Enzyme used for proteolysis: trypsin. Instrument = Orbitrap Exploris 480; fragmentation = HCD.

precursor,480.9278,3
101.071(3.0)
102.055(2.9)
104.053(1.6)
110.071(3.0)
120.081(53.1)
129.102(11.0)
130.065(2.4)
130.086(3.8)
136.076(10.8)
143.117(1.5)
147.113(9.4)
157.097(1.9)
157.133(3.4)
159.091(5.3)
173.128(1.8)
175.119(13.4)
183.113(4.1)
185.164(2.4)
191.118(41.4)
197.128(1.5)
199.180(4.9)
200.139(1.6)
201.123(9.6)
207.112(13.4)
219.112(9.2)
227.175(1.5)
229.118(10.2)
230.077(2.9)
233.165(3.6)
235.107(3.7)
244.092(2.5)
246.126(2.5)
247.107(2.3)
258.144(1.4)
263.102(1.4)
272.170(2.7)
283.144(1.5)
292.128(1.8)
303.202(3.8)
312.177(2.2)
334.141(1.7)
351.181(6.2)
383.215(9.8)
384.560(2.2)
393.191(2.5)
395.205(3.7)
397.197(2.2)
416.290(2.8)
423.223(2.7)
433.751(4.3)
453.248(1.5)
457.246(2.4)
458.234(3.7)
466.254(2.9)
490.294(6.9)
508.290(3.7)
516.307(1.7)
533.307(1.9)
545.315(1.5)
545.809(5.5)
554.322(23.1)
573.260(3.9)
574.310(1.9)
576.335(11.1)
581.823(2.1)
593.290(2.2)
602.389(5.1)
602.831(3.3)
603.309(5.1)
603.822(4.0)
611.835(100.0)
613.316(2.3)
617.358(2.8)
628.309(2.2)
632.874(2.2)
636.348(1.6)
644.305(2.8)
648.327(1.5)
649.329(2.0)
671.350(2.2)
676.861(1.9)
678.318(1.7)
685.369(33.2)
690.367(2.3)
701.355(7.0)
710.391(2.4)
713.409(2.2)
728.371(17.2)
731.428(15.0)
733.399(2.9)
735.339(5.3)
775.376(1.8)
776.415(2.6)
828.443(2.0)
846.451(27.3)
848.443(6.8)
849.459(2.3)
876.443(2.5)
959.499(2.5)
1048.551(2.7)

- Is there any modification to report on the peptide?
  No, nothing to report.

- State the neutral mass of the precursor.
  1439.762 Da, the result of (m/z minus 1.00728) times 3.

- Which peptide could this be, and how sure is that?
  AFDQIRDIVAHR, probability 99%

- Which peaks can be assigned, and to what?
  imm Q 101.071, imm H 110.071, imm F 120.081, y1 175.119, a2 191.118, b2 219.112, internal FD-CO 235.107, internal DQ 244.092, internal FD 263.102, y2 312.177, b3 334.141, y3 383.215, y7²⁺ 433.751, y11³⁺ 457.246, y8²⁺ 490.294, y9-H2O²⁺ 545.315, y9-NH3²⁺ 545.809, y9²⁺ 554.322, y10-H2O²⁺ 602.831, y10²⁺ 611.835, y11-NH3²⁺ 676.861, y11²⁺ 685.369, y6 710.391, y7-NH3 849.459, b8 959.499
Probable co-eluting peptide: IDESVLGVK, charge 2, m/z 480.27; its peaks: y1 147.113, b2 229.118, y3 303.202, y6 602.389, y7 731.428, y8 846.451